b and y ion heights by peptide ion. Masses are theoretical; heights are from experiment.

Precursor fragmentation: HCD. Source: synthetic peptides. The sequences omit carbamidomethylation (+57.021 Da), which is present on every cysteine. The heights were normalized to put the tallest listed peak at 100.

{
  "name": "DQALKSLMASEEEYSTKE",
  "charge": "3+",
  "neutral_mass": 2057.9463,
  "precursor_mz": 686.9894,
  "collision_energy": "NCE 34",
  "ions": {"148.060": [100, "y1"], "244.093": [75, "b2"], "276.155": [52, "y2"], "314.153": [4, "y5++"], "315.130": [54, "b3"], "377.203": [24, "y3"], "428.214": [23, "b4"], "464.235": [39, "y4"], "523.271": [4, "b10++"], "627.298": [35, "y5"], "643.341": [17, "b6"], "756.341": [34, "y6"], "885.384": [24, "y7"], "887.466": [16, "b8"], "958.503": [7, "b9"], "1014.426": [9, "y8"], "1101.458": [13, "y9"], "1172.495": [9, "y10"]}
}

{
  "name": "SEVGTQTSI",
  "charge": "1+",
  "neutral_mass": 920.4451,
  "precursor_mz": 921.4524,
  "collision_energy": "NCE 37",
  "ions": {"132.102": [6, "y1"], "217.082": [100, "b2"], "219.134": [17, "y2"], "316.150": [21, "b3"], "320.182": [4, "y3"], "373.172": [10, "b4"], "448.240": [2, "y4"], "474.219": [6, "b5"]}
}

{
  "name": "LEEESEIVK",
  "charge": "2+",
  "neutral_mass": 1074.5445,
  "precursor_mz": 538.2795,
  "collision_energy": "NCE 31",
  "ions": {"147.113": [21, "y1"], "243.134": [58, "b2"], "246.181": [11, "y2"], "359.265": [7, "y3"], "372.177": [6, "b3"], "488.308": [4, "y4"], "501.219": [1, "b4"], "575.340": [16, "y5"], "588.251": [8, "b5"], "704.383": [21, "y6"], "833.425": [100, "y7"], "962.468": [37, "y8"]}
}

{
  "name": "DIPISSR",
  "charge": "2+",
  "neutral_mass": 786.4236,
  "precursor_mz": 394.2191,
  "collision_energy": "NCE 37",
  "ions": {"175.119": [29, "y1"], "229.118": [2, "b2"], "262.151": [9, "y2"], "280.164": [17, "y5++"], "349.183": [100, "y3"], "462.267": [91, "y4"], "559.320": [77, "y5"]}
}

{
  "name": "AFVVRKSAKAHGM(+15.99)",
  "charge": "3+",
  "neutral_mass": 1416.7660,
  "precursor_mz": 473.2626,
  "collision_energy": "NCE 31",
  "ions": {"166.053": [6, "y1"], "219.113": [18, "b2"], "223.075": [5, "y2"], "318.181": [2, "b3"], "359.171": [2, "y7++"], "360.134": [5, "y3"], "431.171": [3, "y4"], "494.309": [2, "b9++"], "501.269": [4, "y9++"], "550.803": [32, "y10++"], "598.357": [6, "b11++"], "600.338": [100, "y11++"], "626.867": [4, "b12++"], "630.303": [3, "y6"], "673.872": [26, "y12++"], "701.446": [2, "b6"], "717.335": [2, "y7"]}
}

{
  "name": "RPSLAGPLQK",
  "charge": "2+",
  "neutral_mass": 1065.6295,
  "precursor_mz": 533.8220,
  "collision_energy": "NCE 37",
  "ions": {"147.113": [22, "y1"], "254.161": [2, "b2"], "263.161": [2, "b5++"], "275.171": [9, "y2"], "291.672": [9, "b6++"], "340.198": [14, "b7++"], "341.193": [1, "b3"], "388.255": [2, "y3"], "396.740": [1, "b8++"], "454.277": [4, "b4"], "455.771": [1, "y9++"], "485.308": [3, "y4"], "525.314": [24, "b5"], "542.330": [3, "y5"], "582.336": [100, "b6"], "613.367": [2, "y6"], "679.389": [5, "b7"], "726.451": [1, "y7"], "792.473": [50, "b8"], "813.483": [1, "y8"], "910.536": [3, "y9"], "920.531": [17, "b9"]}
}

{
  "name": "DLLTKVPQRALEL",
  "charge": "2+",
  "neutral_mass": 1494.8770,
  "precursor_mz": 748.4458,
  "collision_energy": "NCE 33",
  "ions": {"132.102": [2, "y1"], "229.118": [34, "b2"], "261.145": [1, "y2"], "342.202": [18, "b3"], "413.743": [1, "y7++"], "443.250": [16, "b4"], "526.317": [1, "b9++"], "527.324": [3, "y9++"], "561.835": [1, "b10++"], "571.345": [3, "b5"], "577.848": [6, "y10++"], "601.367": [3, "y5"], "618.377": [3, "b11++"], "634.390": [5, "y11++"], "670.413": [19, "b6"], "682.898": [5, "b12++"], "690.932": [3, "y12++"], "729.425": [2, "y6"], "767.466": [1, "b7"], "826.478": [100, "y7"], "925.547": [31, "y8"], "1053.641": [15, "y9"], "1154.689": [16, "y10"], "1235.747": [1, "b11"], "1267.773": [3, "y11"]}
}

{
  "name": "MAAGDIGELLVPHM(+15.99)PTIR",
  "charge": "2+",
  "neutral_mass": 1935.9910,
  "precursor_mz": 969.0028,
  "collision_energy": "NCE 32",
  "ions": {"175.119": [11, "y1"], "203.085": [10, "b2"], "274.122": [5, "b3"], "288.203": [5, "y2"], "331.143": [2, "b4"], "446.170": [20, "b5"], "486.303": [21, "y4"], "559.254": [10, "b6"], "616.276": [3, "b7"], "633.339": [5, "y5"], "745.319": [12, "b8"], "770.398": [2, "y6"], "803.935": [2, "y14++"], "832.445": [2, "y15++"], "858.403": [14, "b9"], "867.451": [100, "y7"], "867.964": [2, "y16++"], "966.519": [17, "y8"], "971.487": [9, "b10"], "1070.555": [5, "b11"], "1079.603": [15, "y9"], "1192.687": [8, "y10"], "1321.730": [2, "y11"], "1378.751": [14, "y12"], "1491.835": [2, "y13"], "1548.755": [2, "b15"]}
}

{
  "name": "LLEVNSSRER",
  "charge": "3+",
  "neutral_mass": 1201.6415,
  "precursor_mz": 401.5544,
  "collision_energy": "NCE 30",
  "ions": {"175.119": [16, "y1"], "227.175": [6, "b2"], "304.162": [2, "y2"], "317.667": [1, "y5++"], "374.688": [6, "y6++"], "424.223": [26, "y7++"], "488.744": [100, "y8++"], "545.286": [63, "y9++"], "634.327": [1, "y5"], "748.370": [3, "y6"], "847.438": [1, "y7"]}
}

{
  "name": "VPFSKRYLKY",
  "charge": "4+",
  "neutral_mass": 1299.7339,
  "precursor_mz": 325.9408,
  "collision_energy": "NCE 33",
  "ions": {"182.081": [100, "y1"], "197.128": [4, "b2"], "310.176": [38, "y2"], "401.229": [12, "y9+++"], "423.260": [7, "y3"], "435.763": [4, "y6++"], "479.279": [27, "y7++"], "552.814": [37, "y8++"], "742.425": [11, "y5"], "870.520": [14, "y6"], "957.552": [21, "y7"]}
}

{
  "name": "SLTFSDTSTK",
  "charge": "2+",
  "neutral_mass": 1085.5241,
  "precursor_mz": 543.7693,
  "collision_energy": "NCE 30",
  "ions": {"147.113": [4, "y1"], "201.123": [42, "b2"], "248.160": [4, "y2"], "302.171": [12, "b3"], "335.193": [6, "y3"], "393.187": [1, "y7++"], "436.240": [13, "y4"], "443.711": [5, "y8++"], "551.267": [8, "y5"], "638.299": [54, "y6"], "785.368": [46, "y7"], "886.415": [100, "y8"], "999.499": [1, "y9"]}
}

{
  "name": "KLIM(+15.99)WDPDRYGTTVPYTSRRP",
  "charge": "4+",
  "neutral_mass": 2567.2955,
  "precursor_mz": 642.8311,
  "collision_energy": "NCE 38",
  "ions": {"116.071": [3, "y1"], "242.186": [5, "b2"], "272.172": [3, "y2"], "308.680": [1, "y5++"], "355.270": [4, "b3"], "390.212": [1, "y6++"], "438.738": [18, "y7++"], "488.272": [2, "y8++"], "518.611": [17, "y13+++"], "538.796": [3, "y9++"], "556.953": [5, "y14+++"], "589.304": [100, "y15+++"], "616.353": [2, "y5"], "617.831": [6, "y11++"], "627.646": [2, "y16+++"], "685.340": [2, "b17+++"], "689.673": [9, "y17+++"], "699.362": [7, "y12++"], "738.685": [6, "y18+++"], "776.379": [6, "y19+++"], "777.413": [2, "y13++"], "779.416": [3, "y6"], "803.412": [6, "b6"], "814.074": [2, "y20+++"], "834.926": [2, "y14++"], "876.469": [10, "y7"], "883.453": [7, "y15++"]}
}